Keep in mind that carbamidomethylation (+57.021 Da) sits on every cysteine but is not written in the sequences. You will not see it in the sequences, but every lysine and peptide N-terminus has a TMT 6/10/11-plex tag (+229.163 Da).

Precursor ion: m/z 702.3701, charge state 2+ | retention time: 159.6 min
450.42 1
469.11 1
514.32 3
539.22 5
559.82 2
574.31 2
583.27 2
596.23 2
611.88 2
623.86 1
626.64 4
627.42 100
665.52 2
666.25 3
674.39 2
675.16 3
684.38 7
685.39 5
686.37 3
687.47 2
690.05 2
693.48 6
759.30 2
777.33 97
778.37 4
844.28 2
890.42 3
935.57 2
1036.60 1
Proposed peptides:
  GNILPPNTEGY, near certain, 99%
Modified residues: only the fixed ones | Theoretical neutral mass: 1402.7295 Da | Precursor mass error: -2.8 ppm | Share of listed intensity explained: 81% | Bond coverage: 4 of 10 | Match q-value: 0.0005 | Protein: medium-chain acyl-CoA ligase (Acsm1, A0A0G2K125) | Position in protein: 485-495 | Protein's organism: Rattus norvegicus | Neutral mass: 1402.726 Da | Stretches of unproven order: G1-I3, P5-N7, E9-Y11
Ions assigned: {"y7": 777.33, "y8": 890.42, "b3": 514.32, "b4": 627.42, "b7": 935.57, "b8": 1036.60, "y7-H2O": 759.30, "p-H2O^2": 693.48, "y7+i": 778.37}

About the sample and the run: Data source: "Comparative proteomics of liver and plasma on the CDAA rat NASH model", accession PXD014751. Sample origin: Rattus norvegicus. The sample: strain: Han Wistar (RjHan:WI); time: 12 weeks on diet; diet: CDAA and CSAA animals mixed in one TMT plex. Proteolytic enzyme: trypsin. The instrument in this experiment was Orbitrap Fusion Lumos; ions were fragmented by CID. Fragment masses are of low resolution, good to about 0.5 m/z.